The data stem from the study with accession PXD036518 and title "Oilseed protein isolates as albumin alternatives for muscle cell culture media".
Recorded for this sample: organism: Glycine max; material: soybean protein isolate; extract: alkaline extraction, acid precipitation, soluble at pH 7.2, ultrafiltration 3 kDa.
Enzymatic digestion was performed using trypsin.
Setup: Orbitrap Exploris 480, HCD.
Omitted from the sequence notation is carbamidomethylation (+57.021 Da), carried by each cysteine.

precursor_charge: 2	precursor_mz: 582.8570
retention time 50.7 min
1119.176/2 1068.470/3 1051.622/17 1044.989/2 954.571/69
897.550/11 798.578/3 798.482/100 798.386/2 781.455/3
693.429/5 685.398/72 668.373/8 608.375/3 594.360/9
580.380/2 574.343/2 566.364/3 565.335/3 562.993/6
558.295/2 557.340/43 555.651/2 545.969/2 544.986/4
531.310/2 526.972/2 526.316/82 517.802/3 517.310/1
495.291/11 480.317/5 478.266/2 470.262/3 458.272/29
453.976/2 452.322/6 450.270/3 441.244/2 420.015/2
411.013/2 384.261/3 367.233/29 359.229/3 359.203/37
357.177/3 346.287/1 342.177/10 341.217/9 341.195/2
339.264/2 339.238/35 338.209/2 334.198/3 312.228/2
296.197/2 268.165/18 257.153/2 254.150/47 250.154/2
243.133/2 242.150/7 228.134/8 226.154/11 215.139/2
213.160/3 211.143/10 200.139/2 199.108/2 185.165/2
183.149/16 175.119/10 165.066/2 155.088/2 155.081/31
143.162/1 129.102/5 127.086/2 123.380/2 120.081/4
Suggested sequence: LPGVLQVVPSR 99%
PTMs: none
Chemical formula: C53H93N15O14
Error: -2.7 ppm
Share of listed intensity explained: 88%
Bond coverage: 9 of 10
Residues the ladder does not order: P9-S10
Peak identities: [(127.086, "internal-PG-CO"), (155.081, "internal-PG"), (175.119, "y(1)"), (183.149, "a(2)"), (185.165, "internal-VL-CO"), (200.139, "internal-QV-CO"), (211.143, "b(2)"), (213.160, "internal-VL"), (228.134, "internal-QV"), (242.150, "internal-LQ"), (250.154, "b(3)-H2O"), (254.150, "internal-PGV"), (268.165, "b(3)"), (296.197, "internal-VVP"), (334.198, "y(6)-H2O(2+)"), (339.238, "a(4)"), (341.195, "y(3)-H2O"), (341.217, "internal-VLQ"), (342.177, "y(3)-NH3"), (359.203, "y(3)"), (367.233, "b(4)"), (441.244, "y(4)-NH3"), (452.322, "a(5)"), (458.272, "y(4)"), (480.317, "b(5)"), (495.291, "internal-PGVLQ"), (517.310, "y(10)-H2O(2+)"), (517.802, "y(10)-NH3(2+)"), (526.316, "y(10)(2+)"), (557.340, "y(5)"), (574.343, "precursor-NH3(2+)"), (580.380, "a(6)"), (594.360, "internal-PGVLQV"), (608.375, "b(6)"), (668.373, "y(6)-NH3"), (685.398, "y(6)"), (781.455, "y(7)-NH3"), (798.482, "y(7)"), (897.550, "y(8)"), (954.571, "y(9)"), (1051.622, "y(10)")]